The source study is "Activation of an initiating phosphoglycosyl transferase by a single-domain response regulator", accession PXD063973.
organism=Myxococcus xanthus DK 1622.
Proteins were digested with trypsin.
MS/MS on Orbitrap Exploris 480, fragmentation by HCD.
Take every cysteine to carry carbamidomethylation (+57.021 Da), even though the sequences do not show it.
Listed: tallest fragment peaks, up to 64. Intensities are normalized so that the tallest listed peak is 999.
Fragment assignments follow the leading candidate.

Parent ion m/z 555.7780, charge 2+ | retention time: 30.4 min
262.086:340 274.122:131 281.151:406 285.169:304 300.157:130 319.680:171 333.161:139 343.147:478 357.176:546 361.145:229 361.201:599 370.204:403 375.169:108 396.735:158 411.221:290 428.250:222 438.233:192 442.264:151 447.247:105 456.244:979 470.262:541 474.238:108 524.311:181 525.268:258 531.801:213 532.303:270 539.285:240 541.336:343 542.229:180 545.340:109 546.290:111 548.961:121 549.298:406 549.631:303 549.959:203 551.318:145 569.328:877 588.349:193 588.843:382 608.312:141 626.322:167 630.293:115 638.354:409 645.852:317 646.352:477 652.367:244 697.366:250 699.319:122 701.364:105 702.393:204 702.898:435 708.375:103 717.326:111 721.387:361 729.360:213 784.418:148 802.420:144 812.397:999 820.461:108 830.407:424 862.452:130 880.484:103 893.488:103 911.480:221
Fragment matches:
  281.151 y2
  542.229 y4
  456.244 b5
  569.328 b6
  729.360 b7
  830.407 b8
  438.233 b5-H2O
  551.318 b6-H2O
  812.397 b8-H2O
  428.250 a5
  541.336 a6
  701.364 a7
  300.157 int GEL
  357.176 int GGEL
  375.169 int LCT
  474.238 int LCTV
Proposed sequence: VGGELLCTVY (fairly high, 90%)
Chemical formula: C49H79N11O16S; Calculated mass: 1109.5427 Da; Matched intensity: 34%; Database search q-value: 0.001; From protein: Small ribosomal subunit protein uS8 (rpsH, Q1D761); Location: 129-138